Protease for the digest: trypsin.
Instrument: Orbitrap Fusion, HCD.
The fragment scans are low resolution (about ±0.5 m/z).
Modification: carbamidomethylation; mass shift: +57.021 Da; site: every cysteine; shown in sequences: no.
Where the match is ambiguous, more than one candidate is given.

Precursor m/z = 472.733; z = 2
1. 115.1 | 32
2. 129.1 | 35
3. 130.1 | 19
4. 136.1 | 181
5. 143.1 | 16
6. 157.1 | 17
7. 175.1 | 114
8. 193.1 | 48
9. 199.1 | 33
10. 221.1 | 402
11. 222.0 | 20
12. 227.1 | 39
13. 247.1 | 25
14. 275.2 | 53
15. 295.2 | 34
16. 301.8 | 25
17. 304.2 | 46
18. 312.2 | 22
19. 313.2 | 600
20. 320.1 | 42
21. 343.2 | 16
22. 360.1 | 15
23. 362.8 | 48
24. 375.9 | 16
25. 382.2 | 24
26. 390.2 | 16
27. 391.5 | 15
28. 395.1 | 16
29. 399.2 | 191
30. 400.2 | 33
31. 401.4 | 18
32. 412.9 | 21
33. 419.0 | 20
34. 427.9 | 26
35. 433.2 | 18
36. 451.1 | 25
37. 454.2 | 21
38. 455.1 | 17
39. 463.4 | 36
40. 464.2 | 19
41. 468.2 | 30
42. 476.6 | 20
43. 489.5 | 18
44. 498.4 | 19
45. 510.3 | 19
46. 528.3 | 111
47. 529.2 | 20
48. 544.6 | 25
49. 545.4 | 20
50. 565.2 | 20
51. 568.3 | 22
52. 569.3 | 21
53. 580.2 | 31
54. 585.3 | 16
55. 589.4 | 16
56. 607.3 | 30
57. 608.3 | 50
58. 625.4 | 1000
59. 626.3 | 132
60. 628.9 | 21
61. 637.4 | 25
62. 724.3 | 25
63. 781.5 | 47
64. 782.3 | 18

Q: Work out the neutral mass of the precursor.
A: Neutral mass = 2 × (m/z − 1.00728) = 943.451 Da.

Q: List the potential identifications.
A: {"YGVPESHR": 0.99}

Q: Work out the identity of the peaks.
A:
y(1) 175.1
a(2) 193.1
b(2) 221.1
y(2)-NH3 295.2
y(2) 312.2
y(5)^2 313.2
b(3) 320.1
y(6)^2 362.8
y(3) 399.2
y(3) isotope 400.2
y(4) 528.3
y(4) isotope 529.2
y(5)-H2O 607.3
y(5)-NH3 608.3
y(5) 625.4
y(5) isotope 626.3
y(6) 724.3
y(7) 781.5
y(7) isotope 782.3